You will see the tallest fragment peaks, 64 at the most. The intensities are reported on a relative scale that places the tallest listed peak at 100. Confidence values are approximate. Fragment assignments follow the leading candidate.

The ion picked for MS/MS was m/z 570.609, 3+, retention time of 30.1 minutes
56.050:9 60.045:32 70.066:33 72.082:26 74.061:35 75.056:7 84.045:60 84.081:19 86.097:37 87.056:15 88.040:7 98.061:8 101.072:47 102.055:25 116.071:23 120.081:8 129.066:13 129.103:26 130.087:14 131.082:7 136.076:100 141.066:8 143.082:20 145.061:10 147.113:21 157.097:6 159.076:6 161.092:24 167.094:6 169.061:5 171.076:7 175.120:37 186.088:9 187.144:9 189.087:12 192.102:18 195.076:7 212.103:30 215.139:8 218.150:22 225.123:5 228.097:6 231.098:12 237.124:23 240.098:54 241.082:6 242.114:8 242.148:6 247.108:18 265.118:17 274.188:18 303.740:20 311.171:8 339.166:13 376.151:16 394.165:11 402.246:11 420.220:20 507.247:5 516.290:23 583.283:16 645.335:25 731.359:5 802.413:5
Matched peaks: 175.12: y1 +R; 274.19: y2 +V; 402.25: y3 +Q; 516.29: y4 +N; 645.34: y5 +E; 265.12: b2 +YT; 394.17: b3 +E; 507.25: b4 +L; 247.11: b2-H2O; 376.15: b3-H2O; 237.12: a2; 60.05: imm S; 72.08: imm V; 74.06: imm T; 84.05: imm E-H2O; 86.10: imm L/I; 87.06: imm N; 101.07: imm Q; 102.06: imm E; 136.08: imm Y
ID: YTELQGTSGQENQVR (confidence 0.99)
Chemical formula: C70H112N22O28; Monoisotopic mass: 1708.8016 Da; Bond coverage: 8 of 14; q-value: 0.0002; Observed mass: 1708.805 Da

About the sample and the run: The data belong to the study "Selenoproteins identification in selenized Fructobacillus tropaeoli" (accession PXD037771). Organism of origin: Fructobacillus tropaeoli. Sample details: strain: CRL 2034; material: cell-free extract; medium: MRSf; time: 24 h growth; extract: size-exclusion chromatography selenium peak fraction, trypsin digest. The digestion used trypsin. MS/MS on Q Exactive HF, fragmentation by HCD.